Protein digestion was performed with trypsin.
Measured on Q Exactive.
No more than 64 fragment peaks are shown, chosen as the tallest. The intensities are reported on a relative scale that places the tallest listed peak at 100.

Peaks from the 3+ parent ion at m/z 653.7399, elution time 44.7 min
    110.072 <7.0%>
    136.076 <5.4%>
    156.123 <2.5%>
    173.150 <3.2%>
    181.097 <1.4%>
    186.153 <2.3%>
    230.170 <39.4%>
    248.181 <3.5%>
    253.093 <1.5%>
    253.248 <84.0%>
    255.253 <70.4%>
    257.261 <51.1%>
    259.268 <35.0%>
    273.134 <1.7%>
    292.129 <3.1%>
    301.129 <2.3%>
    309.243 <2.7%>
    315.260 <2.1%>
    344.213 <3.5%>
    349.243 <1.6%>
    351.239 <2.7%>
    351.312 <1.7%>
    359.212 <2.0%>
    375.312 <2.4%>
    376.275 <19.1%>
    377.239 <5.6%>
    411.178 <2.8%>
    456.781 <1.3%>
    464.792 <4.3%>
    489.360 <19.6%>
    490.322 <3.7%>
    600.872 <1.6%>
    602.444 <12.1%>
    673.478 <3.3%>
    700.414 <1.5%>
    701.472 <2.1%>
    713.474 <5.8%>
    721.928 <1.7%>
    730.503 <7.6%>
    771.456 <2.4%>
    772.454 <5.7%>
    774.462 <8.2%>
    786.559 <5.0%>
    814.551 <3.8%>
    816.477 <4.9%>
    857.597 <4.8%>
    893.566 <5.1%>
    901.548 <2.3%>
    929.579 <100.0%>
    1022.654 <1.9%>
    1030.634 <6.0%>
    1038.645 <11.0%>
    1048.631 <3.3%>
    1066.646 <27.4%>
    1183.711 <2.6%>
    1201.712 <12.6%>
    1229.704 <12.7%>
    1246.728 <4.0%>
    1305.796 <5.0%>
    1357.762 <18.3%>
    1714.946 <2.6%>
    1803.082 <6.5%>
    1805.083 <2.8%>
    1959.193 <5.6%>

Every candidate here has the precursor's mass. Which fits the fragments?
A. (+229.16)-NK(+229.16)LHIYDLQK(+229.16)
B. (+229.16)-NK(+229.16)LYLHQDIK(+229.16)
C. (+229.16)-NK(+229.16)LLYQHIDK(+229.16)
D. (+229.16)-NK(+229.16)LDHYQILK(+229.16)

The answer is (+229.16)-NK(+229.16)LDHYQILK(+229.16), option D. Matched b and y ions per candidate: 5 for A, 6 for B, 5 for C and 13 for D.

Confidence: high
Peak identities: 110.072 -> imm(H), 136.076 -> imm(Y), 230.170 -> tag ion, 344.213 -> b1, 351.239 -> b2++, 376.275 -> y1, 456.781 -> b4-NH3++, 489.360 -> y2, 602.444 -> y3, 673.478 -> a2, 701.472 -> b2, 713.474 -> y4-NH3, 730.503 -> y4, 786.559 -> a3, 814.551 -> b3, 893.566 -> y5, 929.579 -> b4, 1038.645 -> a5, 1048.631 -> b5-H2O, 1066.646 -> b5, 1201.712 -> a6, 1229.704 -> b6, 1357.762 -> b7, 1959.193 -> parent